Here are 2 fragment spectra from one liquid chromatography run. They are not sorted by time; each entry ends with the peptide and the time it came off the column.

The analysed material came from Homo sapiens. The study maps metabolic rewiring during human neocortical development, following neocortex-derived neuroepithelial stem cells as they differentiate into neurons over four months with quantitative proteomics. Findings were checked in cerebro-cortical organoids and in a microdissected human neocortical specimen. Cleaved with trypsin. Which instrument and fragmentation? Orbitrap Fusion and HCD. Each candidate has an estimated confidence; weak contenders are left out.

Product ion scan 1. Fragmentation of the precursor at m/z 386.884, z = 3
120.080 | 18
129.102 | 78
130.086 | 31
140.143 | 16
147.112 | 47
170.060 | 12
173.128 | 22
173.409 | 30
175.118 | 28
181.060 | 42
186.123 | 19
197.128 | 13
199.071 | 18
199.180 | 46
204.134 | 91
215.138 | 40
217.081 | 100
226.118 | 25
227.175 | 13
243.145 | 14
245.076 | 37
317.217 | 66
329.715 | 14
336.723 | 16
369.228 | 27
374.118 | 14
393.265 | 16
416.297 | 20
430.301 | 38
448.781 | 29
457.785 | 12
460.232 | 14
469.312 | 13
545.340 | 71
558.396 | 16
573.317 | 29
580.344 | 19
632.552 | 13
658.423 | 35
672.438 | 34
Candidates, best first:
1. DEELNKLLGK [high]
Ions assigned:
* 129.102 = y1-H2O
* 130.086 = y1-NH3
* 147.112 = y1
* 186.123 = y2-H2O
* 199.180 = internal-LL-CO
* 204.134 = y2
* 217.081 = a2
* 227.175 = internal-LL
* 243.145 = internal-NK
* 245.076 = b2
* 317.217 = y3
* 336.723 = y6(2+)
* 374.118 = b3
* 393.265 = y7(2+)
* 430.301 = y4
* 448.781 = y8-H2O(2+)
* 457.785 = y8(2+)
* 469.312 = internal-LNKL
* 558.396 = y5
* 672.438 = y6
Elution time: 77.5 minutes

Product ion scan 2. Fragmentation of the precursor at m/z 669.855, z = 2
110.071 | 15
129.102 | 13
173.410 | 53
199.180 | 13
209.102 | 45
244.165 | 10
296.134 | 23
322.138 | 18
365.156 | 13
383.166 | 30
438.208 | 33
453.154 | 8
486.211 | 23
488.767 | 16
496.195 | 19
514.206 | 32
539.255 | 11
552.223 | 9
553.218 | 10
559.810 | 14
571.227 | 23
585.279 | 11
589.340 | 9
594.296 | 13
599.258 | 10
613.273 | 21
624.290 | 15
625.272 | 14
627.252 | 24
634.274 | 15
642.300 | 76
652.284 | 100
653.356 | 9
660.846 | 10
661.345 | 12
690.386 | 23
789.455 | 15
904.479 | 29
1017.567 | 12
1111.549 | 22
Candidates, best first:
1. GYTLDVTTGQRK [high]
Ions assigned:
* 129.102 = y1-H2O
* 322.138 = b3
* 559.810 = y10(2+)
* 589.340 = y5
* 660.846 = p-H2O(2+)
* 661.345 = p-NH3(2+)
* 690.386 = y6
* 789.455 = y7
* 904.479 = y8
* 1017.567 = y9
Elution time: 50.9 minutes